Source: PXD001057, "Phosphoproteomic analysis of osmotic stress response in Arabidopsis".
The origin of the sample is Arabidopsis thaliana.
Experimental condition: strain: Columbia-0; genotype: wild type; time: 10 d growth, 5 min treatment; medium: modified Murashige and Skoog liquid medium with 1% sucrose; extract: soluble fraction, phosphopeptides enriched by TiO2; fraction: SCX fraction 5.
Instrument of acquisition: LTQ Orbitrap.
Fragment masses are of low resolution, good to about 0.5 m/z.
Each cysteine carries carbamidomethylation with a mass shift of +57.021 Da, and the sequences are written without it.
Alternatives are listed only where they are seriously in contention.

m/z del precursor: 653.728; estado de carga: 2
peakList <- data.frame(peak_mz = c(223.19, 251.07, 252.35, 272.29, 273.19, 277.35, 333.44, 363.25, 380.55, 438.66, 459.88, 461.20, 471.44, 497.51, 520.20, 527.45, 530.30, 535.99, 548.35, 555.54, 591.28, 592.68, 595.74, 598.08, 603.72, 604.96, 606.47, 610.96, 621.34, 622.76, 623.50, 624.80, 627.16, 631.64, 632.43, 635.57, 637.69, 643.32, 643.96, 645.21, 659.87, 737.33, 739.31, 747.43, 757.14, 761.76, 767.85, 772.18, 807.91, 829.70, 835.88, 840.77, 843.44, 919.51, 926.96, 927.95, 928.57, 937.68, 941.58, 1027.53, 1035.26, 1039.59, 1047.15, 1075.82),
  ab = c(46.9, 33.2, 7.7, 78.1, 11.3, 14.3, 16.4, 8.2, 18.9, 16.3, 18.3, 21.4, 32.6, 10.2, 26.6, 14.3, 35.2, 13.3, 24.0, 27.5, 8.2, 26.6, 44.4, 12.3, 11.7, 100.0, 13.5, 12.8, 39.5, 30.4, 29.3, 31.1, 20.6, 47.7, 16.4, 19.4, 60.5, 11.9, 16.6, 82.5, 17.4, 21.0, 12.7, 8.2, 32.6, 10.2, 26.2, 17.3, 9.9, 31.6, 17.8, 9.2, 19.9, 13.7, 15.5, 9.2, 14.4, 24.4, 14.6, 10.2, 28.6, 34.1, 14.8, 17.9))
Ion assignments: y2 = 272.29, y4 = 530.30, b2 = 251.07, b8 = 1035.26, a2 = 223.19, precursor-H3PO4^2 = 604.96
Candidates:
1. SYES(+79.97)DDEEPR (prob. 0.95)
2. S(+79.97)YESDDEEPR (prob. 0.05)
The doubt is over which residue is modified.
Elemental formula: C49H72N13O27P; Monoisotopic mass: 1305.4398 Da; Bonds covered: 3 of 9; Measured neutral mass: 1305.441 Da